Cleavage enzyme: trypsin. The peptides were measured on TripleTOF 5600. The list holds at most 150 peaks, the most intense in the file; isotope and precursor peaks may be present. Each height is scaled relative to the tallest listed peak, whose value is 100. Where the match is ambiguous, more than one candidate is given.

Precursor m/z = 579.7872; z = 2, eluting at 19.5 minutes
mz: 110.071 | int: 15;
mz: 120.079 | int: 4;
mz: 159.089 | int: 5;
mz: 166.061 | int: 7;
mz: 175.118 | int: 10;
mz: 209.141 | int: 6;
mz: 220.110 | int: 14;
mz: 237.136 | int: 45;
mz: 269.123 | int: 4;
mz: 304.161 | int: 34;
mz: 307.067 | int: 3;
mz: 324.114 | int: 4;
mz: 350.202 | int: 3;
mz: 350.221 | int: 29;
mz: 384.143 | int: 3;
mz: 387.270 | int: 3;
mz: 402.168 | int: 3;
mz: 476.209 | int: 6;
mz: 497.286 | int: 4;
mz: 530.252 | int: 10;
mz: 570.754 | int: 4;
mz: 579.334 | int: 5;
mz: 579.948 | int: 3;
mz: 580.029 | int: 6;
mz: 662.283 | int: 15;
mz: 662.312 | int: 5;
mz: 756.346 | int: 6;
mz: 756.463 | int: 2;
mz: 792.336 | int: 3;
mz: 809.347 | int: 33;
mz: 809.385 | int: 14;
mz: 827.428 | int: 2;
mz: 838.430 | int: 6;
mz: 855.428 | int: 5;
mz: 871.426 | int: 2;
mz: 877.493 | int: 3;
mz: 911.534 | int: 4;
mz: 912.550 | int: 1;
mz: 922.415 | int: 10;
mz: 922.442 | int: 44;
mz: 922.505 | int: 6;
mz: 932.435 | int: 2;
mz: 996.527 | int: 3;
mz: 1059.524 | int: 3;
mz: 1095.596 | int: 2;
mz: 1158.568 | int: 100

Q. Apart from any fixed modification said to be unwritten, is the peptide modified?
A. No, there is none to report.

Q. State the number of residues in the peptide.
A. Its length is 9 residues.

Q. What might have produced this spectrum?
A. VHLFWGDER
Confidence: 0.99
Close rivals: n/a

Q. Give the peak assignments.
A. 175.12 y1, 304.16 y2, 476.21 y4, 662.28 y5, 809.35 y6, 922.44 y7, 530.25 y8²⁺, 237.14 b2, 350.22 b3, 497.29 b4, 855.43 b7, 402.17 y3-NH3, 792.34 y6-NH3, 209.14 a2, 1158.57 p, 110.07 immonium H, 120.08 immonium F, 159.09 immonium W

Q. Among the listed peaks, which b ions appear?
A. b2, b3, b4 and b7.

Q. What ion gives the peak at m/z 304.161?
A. The peak at m/z 304.161 is y2: the last 2 residues (ER), charge 1+.